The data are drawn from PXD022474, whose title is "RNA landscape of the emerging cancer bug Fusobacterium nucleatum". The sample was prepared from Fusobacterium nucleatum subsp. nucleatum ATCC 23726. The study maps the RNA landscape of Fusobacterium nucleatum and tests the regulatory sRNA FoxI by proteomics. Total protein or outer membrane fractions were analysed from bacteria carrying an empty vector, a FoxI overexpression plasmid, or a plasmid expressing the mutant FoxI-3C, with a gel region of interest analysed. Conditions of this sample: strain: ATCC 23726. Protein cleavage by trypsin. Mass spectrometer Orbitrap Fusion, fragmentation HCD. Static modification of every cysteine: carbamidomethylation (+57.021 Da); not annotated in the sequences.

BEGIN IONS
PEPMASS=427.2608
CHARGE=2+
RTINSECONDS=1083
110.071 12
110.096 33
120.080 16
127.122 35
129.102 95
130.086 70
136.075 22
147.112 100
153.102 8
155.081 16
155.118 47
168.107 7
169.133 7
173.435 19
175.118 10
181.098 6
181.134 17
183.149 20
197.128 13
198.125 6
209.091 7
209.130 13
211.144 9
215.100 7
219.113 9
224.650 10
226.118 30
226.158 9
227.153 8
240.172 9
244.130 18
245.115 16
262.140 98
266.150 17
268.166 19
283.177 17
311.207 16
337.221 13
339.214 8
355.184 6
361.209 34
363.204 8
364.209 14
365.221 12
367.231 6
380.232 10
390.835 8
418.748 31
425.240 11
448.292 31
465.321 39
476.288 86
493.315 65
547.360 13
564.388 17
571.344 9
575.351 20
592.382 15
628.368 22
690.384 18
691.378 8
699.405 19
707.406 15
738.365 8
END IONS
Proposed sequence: (+26.02)-KAGPIVDK - strong, 90%
Mods: an acetaldehyde adduct on the N-terminus; Calculated mass: 852.5069 Da; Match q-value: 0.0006; Order not fixed by the main ion series: none
Identified fragments: y1+ (147.11), y2+ (262.14), y3+ (361.21), y5+ (571.34), y6+ (628.37), y7+ (699.41), b1+ (155.12), b2+ (226.16), b3+ (283.18), b4+ (380.23), b5+ (493.32), b6+ (592.38), b7+ (707.41), y1-H2O+ (129.10), y1-NH3+ (130.09), y2-H2O+ (244.13), y2-NH3+ (245.12), b2-NH3+ (209.13), b3-NH3+ (266.15), b4-NH3+ (363.20), b5-NH3+ (476.29), b6-NH3+ (575.35), b7-NH3+ (690.38), a1+ (127.12), a5+ (465.32), a6+ (564.39), p-NH3++ (418.75), internal GP (155.08), internal PI-CO (183.15), internal PI (211.14), internal AGP (226.12), internal GPI (268.17), internal PIVD (425.24)